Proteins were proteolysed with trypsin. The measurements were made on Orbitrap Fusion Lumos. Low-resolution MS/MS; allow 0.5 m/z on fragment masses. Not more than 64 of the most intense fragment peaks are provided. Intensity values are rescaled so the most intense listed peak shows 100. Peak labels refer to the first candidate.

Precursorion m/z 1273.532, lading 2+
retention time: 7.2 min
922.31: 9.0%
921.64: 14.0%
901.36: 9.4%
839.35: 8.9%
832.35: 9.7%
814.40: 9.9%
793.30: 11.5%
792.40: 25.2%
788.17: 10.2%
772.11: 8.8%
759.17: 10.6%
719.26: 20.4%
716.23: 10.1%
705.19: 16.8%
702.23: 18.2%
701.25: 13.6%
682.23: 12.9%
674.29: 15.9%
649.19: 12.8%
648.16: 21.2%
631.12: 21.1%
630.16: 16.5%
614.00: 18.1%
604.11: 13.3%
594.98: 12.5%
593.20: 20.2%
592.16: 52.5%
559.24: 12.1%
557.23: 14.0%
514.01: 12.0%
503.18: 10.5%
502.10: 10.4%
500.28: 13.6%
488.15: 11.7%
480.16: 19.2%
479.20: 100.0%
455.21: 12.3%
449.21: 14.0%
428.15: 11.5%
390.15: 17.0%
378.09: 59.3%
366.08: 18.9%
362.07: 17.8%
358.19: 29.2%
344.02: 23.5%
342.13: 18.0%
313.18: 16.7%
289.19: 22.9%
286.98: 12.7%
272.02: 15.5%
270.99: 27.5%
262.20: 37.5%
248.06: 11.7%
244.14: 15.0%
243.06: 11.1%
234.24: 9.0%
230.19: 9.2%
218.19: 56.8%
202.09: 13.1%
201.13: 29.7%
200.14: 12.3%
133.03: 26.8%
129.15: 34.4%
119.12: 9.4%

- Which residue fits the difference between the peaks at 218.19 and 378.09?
  With a residue mass of 160.03, cysteine (C) with carbamidomethylation matches the gap of 159.90.

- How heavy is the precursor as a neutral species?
  Evaluating 2 × (m/z − 1.00728) gives 2545.049 Da.

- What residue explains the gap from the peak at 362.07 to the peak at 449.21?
  The observed gap, 87.14, agrees with the residue mass of serine (S), 87.03.

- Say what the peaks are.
  y2 +KA 218.19
y3 +C[+57.0215] 378.09
y4 +T 479.20
y5 +I 592.16
y7 +SL 792.40
b4 362.07
b5 +S 449.21
b7 +QA 648.16
b8 +A 719.26
y2-18 200.14
y2-17 201.13
b4-18 344.02
b6-18 559.24
b7-18 630.16
b7-17 631.12
b8-18 701.25
b8-17 702.23
y4 isotope 480.16
y5 isotope 593.20
y7 isotope 793.30

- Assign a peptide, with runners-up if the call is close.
  GGSC[+57.0215]SQAAC[+57.0215]SNSAQGSDESLITC[+57.0215]KA (very high, 99%)

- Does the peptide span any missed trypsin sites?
  Yes, 1; the enzyme did not cut after K24.

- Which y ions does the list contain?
  y2, y3, y4, y5 and y7.

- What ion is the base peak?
  At m/z 479.20: y4, corresponding to the last 4 residues (TCKA), charge 1+.

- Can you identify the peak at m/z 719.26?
  m/z 719.26 is labelled b8, which refers to the first 8 residues (GGSCSQAA), charge 1+.